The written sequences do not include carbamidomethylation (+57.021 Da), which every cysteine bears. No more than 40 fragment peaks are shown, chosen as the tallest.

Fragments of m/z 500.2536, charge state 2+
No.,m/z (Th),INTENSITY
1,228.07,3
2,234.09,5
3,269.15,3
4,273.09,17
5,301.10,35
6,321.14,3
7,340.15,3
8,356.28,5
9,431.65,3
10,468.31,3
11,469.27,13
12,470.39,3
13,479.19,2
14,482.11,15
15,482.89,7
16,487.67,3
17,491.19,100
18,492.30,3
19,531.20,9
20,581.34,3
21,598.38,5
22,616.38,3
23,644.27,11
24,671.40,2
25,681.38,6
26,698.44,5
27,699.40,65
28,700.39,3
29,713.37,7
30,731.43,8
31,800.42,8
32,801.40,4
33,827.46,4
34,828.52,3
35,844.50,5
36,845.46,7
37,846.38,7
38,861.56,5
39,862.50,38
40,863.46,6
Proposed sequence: HYTELSNK[Label:13C(6)15N(2)]
Estimated confidence: 0.99
Modified residues: a heavy SILAC label on K8 | Monoisotopic mass: 998.4913 Da | Error: +1.4 ppm | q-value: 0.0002 | Order not fixed by the main ion series: N7-K8
Peak identities: 269.15: y2; 356.28: y3; 469.27: y4; 598.38: y5; 699.40: y6; 862.50: y7; 301.10: b2; 531.20: b4; 644.27: b5; 731.43: b6; 581.34: y5-NH3; 681.38: y6-H2O; 844.50: y7-H2O; 713.37: b6-H2O; 827.46: b7-H2O; 273.09: a2; 616.38: a5; 491.19: p-H2O++; 470.39: y4 M+1; 700.39: y6 M+1; 863.46: y7 M+1

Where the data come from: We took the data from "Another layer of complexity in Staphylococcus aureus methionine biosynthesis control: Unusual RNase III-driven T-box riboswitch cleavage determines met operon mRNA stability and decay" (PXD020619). Derived from Staphylococcus aureus subsp. aureus str. Newman. Peptides were generated by digestion with trypsin. Spectra were acquired by CID fragmentation. Fragment tolerance: 0.5 m/z.